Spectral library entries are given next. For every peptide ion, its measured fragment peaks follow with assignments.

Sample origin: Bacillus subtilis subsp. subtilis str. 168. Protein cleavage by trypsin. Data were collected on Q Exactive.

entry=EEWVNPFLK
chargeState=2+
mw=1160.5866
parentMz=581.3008
m/z	int	assignment
102.055	14.8	a1
106.342	4.9
110.071	17.7
120.081	36.7	immonium F
129.102	24.0	y1-H2O
130.065	17.4
130.086	17.7	y1-NH3
132.081	7.9
136.075	14.3
147.113	27.1	y1
157.134	9.9
159.092	100.0	immonium W
181.810	5.5
187.087	13.2
192.069	66.9
195.077	6.1
201.124	6.4
210.252	50.1
224.041	27.1
229.119	5.1
231.097	20.0	a2
233.165	12.8
241.080	9.3	b2-H2O
245.130	6.5	internal-PF
258.160	10.6
259.093	13.8	b2
260.196	15.8	y2
274.382	5.1
403.701	5.1
427.161	15.3	b3-H2O
504.318	35.0	y4
542.761	5.3
618.362	13.8	y5
717.423	23.6	y6
903.508	13.9	y7
1551.778	6.1
1695.755	6.3
$$$$
Estimated probability: 99%

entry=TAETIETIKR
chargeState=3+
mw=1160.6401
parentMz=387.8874
m/z	int	assignment
101.071	14.3
102.055	15.0	immonium E
127.087	3.3
129.066	4.6
129.102	19.2
130.086	5.5
133.061	2.1
140.071	8.3
141.102	6.3
145.097	61.0	a2
147.113	11.1
155.081	5.0	b2-H2O
156.102	6.8
157.133	7.7
158.093	2.9	y1-NH3
167.081	3.5
173.092	29.3	b2
175.119	41.1	y1
183.113	4.3
184.096	2.1
185.092	5.3
185.129	3.3
187.144	23.1
195.076	7.6
197.129	3.1
201.090	12.3
201.124	100.0
203.103	4.6
211.989	2.5
213.087	13.3
215.139	9.1
229.119	18.0
231.098	10.4
241.082	5.0
243.134	7.8
248.160	9.5
274.187	26.8
276.155	5.1
300.154	4.2
302.135	3.8	b3
303.214	7.4	y2
308.160	4.0
314.693	2.6	y5-H2O^2
319.197	13.8
326.170	5.4
354.164	2.7
358.159	2.2
380.239	3.6	y6^2
383.193	2.1
385.217	10.0
401.202	2.4
403.230	32.8
416.298	3.3	y3
430.229	3.2
448.240	7.6
516.314	13.9
517.346	21.0	y4
547.309	33.7
589.320	4.1
628.374	5.8	y5-H2O
646.388	34.5	y5
660.362	9.4
759.470	8.6	y6
860.513	5.1	y7
$$$$
Estimated probability: 99%

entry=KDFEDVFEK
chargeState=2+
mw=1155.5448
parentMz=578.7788
m/z	int	assignment
102.055	15.7	immonium E
110.071	7.4
120.081	33.2	immonium F
129.102	100.0	y1-H2O
130.086	41.6	y1-NH3
134.060	6.3
136.076	7.2
141.066	13.5
141.103	6.1
145.098	4.6
147.113	50.7	y1
150.056	5.5
157.134	24.7
159.077	9.1
159.092	11.3
162.055	14.3
171.077	6.6
173.092	4.8
178.050	12.4
185.093	5.9
185.129	26.4
187.071	14.3
189.087	8.5
199.072	6.6
201.124	10.5
204.135	21.9
209.093	5.8
217.082	7.5
226.119	8.8	b2-H2O
227.103	4.7	b2-NH3
229.119	11.7
233.093	5.0
235.108	3.5
240.134	5.4
244.130	7.7	b2
249.087	6.9
249.121	3.4
258.146	20.8	y2-H2O
263.103	7.3
267.108	7.3
276.157	15.8	y2
277.118	7.3
278.153	7.7
293.077	3.8
305.016	4.4
324.146	4.9
344.145	6.1	internal-EDV
356.070	3.7
392.143	6.0	internal-DFE
396.155	4.2
423.223	17.7	y3
463.224	3.9
507.171	6.8	internal-DFED
522.293	8.5	y4
536.238	5.6
635.266	5.5	b5
637.315	4.7	y5
673.303	16.5
734.337	6.8	b6
766.361	6.8	y6
859.373	12.0
913.421	13.0	y7
972.453	5.9
1028.458	21.7	y8
$$$$
Estimated probability: 99%

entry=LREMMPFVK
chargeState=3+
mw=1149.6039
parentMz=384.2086
m/z	int	assignment
104.053	93.3	immonium M
110.071	27.1
120.081	100.0	immonium F
129.102	73.8	y1-H2O
130.086	29.2	y1-NH3
139.047	7.9
147.113	61.8	y1
148.783	9.5
210.756	74.5
217.133	54.4	internal-PF-CO
225.042	10.4
239.094	12.1
245.129	82.1	internal-PF
246.181	39.8	y2
253.164	11.6	b2-NH3
287.094	9.0
344.195	13.0	internal-PFV
356.957	10.1
393.249	9.7	y3
399.235	39.0	b3
428.707	8.9
445.937	9.1
490.304	75.0	y4
502.279	39.2	a4
530.274	76.9	b4
584.375	13.6
898.299	9.0
$$$$
Estimated probability: 99%

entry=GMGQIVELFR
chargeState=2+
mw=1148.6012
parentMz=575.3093
m/z	int	assignment
101.072	9.4	immonium Q
113.071	92.8
120.081	14.9	immonium F
146.051	6.4
161.074	63.9	a2
171.787	5.7
175.119	17.3	y1
186.087	44.9	internal-GQ
189.053	6.4
189.068	50.8	b2
235.445	6.1
263.118	16.9
288.205	19.2
299.171	10.6	internal-GQI
305.159	7.3	y2-NH3
322.189	12.6	y2
339.113	10.4
435.274	22.7	y3
453.574	6.4
564.315	36.8	y4
588.925	7.3
663.381	100.0	y5
776.466	79.2	y6
944.524	8.8	y8-NH3
961.552	66.2	y8
$$$$
Estimated probability: 99%